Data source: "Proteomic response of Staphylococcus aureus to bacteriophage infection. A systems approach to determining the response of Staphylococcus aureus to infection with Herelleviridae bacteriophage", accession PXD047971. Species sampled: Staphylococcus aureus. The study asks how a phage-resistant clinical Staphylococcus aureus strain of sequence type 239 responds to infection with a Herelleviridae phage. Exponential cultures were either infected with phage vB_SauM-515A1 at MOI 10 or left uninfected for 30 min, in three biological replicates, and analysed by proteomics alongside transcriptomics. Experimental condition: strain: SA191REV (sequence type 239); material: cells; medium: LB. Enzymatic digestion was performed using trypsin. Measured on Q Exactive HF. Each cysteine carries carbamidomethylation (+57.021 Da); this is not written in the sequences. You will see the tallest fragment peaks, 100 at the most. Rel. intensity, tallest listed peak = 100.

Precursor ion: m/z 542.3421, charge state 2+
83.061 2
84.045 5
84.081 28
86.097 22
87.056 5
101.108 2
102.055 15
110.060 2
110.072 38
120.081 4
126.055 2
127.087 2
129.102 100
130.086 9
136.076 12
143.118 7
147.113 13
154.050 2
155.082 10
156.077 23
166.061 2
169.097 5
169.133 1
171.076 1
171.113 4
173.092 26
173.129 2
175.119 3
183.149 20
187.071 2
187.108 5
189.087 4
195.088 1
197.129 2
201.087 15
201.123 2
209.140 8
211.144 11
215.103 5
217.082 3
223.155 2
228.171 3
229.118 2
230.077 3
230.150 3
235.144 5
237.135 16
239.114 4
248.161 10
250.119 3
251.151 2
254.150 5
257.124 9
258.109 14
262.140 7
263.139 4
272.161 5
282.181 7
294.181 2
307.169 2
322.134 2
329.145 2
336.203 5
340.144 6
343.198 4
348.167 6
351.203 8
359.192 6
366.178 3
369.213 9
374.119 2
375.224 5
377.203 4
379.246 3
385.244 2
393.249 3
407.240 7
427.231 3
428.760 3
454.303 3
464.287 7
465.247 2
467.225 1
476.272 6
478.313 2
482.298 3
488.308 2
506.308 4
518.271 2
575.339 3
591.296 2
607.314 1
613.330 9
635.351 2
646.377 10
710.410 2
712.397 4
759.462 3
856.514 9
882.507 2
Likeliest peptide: VKPIASIIDK
Conf.: very likely, 90%
Mods: none; Calculated monoisotopic mass: 1082.6699 Da; Explained intensity: 33%; Order taken from the database: V1-K2
Peaks accounted for: 84.08 = Imm-K-NH3, 86.10 = Imm-L/I, 101.11 = Imm-K, 129.10 = y1-H2O, 130.09 = y1-NH3, 147.11 = y1, 211.14 = b2-NH3, 228.17 = b2, 262.14 = y2, 375.22 = y3, 428.76 = y8++, 488.31 = y4, 575.34 = y5, 646.38 = y6, 759.46 = y7, 856.51 = y8